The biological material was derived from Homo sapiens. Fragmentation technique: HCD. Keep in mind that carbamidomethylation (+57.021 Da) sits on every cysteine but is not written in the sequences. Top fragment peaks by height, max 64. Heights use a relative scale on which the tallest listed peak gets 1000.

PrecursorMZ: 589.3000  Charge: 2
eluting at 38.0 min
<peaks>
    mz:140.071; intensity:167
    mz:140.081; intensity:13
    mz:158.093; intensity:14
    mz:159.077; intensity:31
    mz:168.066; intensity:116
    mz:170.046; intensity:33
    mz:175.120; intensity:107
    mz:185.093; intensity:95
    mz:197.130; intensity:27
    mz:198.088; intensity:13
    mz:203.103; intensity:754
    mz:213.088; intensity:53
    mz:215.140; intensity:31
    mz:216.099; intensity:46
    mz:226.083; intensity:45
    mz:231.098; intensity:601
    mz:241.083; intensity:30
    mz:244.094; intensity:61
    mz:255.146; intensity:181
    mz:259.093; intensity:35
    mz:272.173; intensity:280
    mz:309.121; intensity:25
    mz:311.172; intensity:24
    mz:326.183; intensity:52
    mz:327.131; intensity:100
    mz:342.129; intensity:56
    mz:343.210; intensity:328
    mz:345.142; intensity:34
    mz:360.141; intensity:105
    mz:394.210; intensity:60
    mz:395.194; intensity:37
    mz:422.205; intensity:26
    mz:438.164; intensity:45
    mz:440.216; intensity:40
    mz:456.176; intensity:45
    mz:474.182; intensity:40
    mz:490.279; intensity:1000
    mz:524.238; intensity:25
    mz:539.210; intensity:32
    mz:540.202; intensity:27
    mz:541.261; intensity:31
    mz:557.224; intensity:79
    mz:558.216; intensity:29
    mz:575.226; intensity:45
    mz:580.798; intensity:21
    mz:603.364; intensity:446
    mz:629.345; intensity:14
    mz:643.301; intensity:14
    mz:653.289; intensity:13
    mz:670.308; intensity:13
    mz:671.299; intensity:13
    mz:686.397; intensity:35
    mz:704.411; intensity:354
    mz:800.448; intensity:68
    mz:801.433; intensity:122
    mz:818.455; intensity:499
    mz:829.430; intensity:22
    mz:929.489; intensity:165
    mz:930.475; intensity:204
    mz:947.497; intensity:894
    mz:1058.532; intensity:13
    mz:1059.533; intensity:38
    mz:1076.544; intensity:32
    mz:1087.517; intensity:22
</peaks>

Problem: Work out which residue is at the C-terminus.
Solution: Arginine, symbol R.

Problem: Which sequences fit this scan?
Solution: TEENTIFAPR
Conf.: 99%

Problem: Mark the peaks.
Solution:
ion	m/z
y1-NH3	158.093
y1	175.120
internal-TI-H2O	197.130
internal-NT-H2O	198.088
a2	203.103
b2-H2O	213.088
internal-TI	215.140
internal-NT	216.099
internal-EN-H2O	226.083
b2	231.098
internal-EE-H2O	241.083
internal-EN	244.094
y2-NH3	255.146
internal-EE	259.093
y2	272.173
y3-NH3	326.183
internal-ENT-H2O	327.131
b3-H2O	342.129
y3	343.210
internal-ENT	345.142
b3	360.141
b4-H2O	456.176
b4	474.182
y4	490.279
b5-H2O	557.224
y5	603.364
b6-H2O	670.308
y6-H2O	686.397
y6	704.411
y7-H2O	800.448
y7-NH3	801.433
y7	818.455
y8-H2O	929.489
y8-NH3	930.475
y8	947.497
y9-H2O	1058.532
y9	1076.544